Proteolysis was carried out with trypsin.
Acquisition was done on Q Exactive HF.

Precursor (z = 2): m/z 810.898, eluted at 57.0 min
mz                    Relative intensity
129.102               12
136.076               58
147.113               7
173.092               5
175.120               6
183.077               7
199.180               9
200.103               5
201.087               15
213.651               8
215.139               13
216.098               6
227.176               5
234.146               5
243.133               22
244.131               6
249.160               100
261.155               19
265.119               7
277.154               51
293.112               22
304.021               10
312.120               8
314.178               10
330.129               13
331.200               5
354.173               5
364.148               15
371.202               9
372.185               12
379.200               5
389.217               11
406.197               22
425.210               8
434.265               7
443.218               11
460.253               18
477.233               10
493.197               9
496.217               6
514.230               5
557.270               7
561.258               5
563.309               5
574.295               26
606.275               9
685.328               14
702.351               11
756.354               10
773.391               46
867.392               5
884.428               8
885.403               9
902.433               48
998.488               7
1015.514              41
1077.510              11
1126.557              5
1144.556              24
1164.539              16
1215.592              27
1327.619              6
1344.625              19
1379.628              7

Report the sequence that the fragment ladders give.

The precursor ion at m/z 810.898 carries charge 2+, so its neutral mass is 1619.781 Da.

Beginning at water plus a proton (19.018), read the y ions from the C-terminus:
y1 147.113: +128.095 = K
y2 261.155: +114.042 = N
y3 389.217: +128.062 = Q
y4 460.253: +71.036 = A
y5 574.295: +114.042 = N
y6 702.351: +128.056 = Q
y7 773.391: +71.040 = A
y8 902.433: +129.042 = E
y9 1015.514: +113.081 = L/I
y10 1144.556: +129.042 = E
y11 1215.592: +71.036 = A
y12 1344.625: +129.033 = E
Intact peptide (MH+) less the final y ion: 276.16 = possibly L/I + Y

b ions read from the N-terminal end; the starting point is a proton (1.007):
b2 277.154: +276.147 = possibly L/I + Y
b3 406.197: +129.043 = E
b4 477.233: +71.036 = A
b5 606.275: +129.042 = E

From these steps alone: [gap 276.147]EAELEAQNAQNK. Each L may be isoleucine.

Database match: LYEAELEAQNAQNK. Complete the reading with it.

- LY: calculated 276.147, observed 276.147
Total: 1619.779 Da calculated, 1619.781 Da from the precursor.

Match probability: 0.99
Peak identities:
147.113,y1
261.155,y2
389.217,y3
460.253,y4
574.295,y5
702.351,y6
773.391,y7
902.433,y8
1015.514,y9
1144.556,y10
1215.592,y11
1344.625,y12
277.154,b2
406.197,b3
477.233,b4
606.275,b5
129.102,y1-H2O
244.131,y2-NH3
371.202,y3-H2O
372.185,y3-NH3
557.270,y5-NH3
685.328,y6-NH3
756.354,y7-NH3
884.428,y8-H2O
885.403,y8-NH3
998.488,y9-NH3
1126.557,y10-H2O
1327.619,y12-NH3
249.160,a2
173.092,int(EA-CO)
183.077,int(EA-H2O)
200.103,int(AQ)
201.087,int(EA)
215.139,int(EL-CO)
243.133,int(EL)
265.119,int(YE-CO)
293.112,int(YE)
312.120,int(EAE-H2O)
330.129,int(EAE)
364.148,int(YEA)
136.076,imm. Y